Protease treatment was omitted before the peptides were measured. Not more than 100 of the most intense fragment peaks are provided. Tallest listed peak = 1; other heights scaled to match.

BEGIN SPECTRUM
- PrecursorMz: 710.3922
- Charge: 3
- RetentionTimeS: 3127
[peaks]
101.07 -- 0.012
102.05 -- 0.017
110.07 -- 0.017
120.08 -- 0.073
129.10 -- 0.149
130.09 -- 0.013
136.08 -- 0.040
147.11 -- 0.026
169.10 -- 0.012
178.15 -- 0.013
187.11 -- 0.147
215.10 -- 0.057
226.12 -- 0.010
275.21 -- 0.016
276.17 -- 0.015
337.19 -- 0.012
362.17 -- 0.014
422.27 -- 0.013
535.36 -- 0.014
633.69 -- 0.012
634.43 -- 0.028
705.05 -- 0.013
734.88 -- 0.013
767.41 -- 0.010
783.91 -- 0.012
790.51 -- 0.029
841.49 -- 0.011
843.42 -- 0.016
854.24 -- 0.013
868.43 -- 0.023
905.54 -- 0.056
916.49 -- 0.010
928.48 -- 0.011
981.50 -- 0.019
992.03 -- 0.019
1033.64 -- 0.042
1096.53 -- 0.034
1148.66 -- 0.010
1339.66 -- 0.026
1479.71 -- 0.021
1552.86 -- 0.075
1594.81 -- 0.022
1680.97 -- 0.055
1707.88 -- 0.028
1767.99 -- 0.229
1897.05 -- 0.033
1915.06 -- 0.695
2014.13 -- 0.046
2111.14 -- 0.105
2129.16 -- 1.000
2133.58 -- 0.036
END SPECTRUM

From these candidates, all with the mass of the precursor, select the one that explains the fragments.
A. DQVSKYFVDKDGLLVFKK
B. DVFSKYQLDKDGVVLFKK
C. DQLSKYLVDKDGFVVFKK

Candidate B. b and y ions matched: 8 for A, 22 for B and 6 for C.

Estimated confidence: very strong
Peak identities: [(101.07, "Imm-Q"), (120.08, "Imm-F"), (129.10, "y1-H2O"), (130.09, "y1-NH3"), (136.08, "Imm-Y"), (147.11, "y1"), (187.11, "a2"), (215.10, "b2"), (275.21, "y2"), (276.17, "internal FK"), (362.17, "b3"), (422.27, "y3"), (535.36, "y4"), (634.43, "y5"), (790.51, "y7"), (905.54, "y8"), (981.50, "b8"), (992.03, "b17²⁺"), (1033.64, "y9"), (1096.53, "b9"), (1148.66, "y10"), (1339.66, "b11"), (1552.86, "y13"), (1594.81, "b14"), (1680.97, "y14"), (1707.88, "b15"), (1767.99, "y15"), (1897.05, "y16-H2O"), (1915.06, "y16"), (2014.13, "y17"), (2129.16, "prec")]